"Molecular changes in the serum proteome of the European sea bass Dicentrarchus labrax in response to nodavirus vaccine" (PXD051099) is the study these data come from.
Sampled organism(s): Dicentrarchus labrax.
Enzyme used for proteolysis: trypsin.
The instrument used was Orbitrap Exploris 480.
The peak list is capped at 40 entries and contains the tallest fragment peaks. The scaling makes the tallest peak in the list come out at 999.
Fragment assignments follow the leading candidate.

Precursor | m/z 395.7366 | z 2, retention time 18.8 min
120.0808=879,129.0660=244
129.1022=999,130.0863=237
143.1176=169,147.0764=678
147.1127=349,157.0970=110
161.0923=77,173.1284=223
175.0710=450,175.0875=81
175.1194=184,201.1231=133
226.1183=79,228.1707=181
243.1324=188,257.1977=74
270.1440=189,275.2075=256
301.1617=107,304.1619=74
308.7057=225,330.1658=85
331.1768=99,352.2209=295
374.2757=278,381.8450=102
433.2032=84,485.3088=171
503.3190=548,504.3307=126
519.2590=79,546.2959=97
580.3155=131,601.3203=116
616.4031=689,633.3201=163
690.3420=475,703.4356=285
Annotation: {"147.1127": "y1 +K", "275.2075": "y2 +K", "374.2757": "y3 +V", "503.3190": "y4 +E", "616.4031": "y5 +L", "308.7057": "y5++", "703.4356": "y6 +S", "352.2209": "y6++", "175.0710": "b2 +SS", "129.1022": "y1-H2O", "130.0863": "y1-NH3", "257.1977": "y2-H2O", "485.3088": "y4-H2O", "270.1440": "b3-H2O", "147.0764": "a2", "173.1284": "int(SL-CO)", "201.1231": "int(SL)", "228.1707": "int(VK)", "243.1324": "int(LE)", "330.1658": "int(SLE)"}
Likeliest peptide: SSLEVKK
Match confidence: confident
Matched intensity: 65% | Cleavages seen: 6 of 6 | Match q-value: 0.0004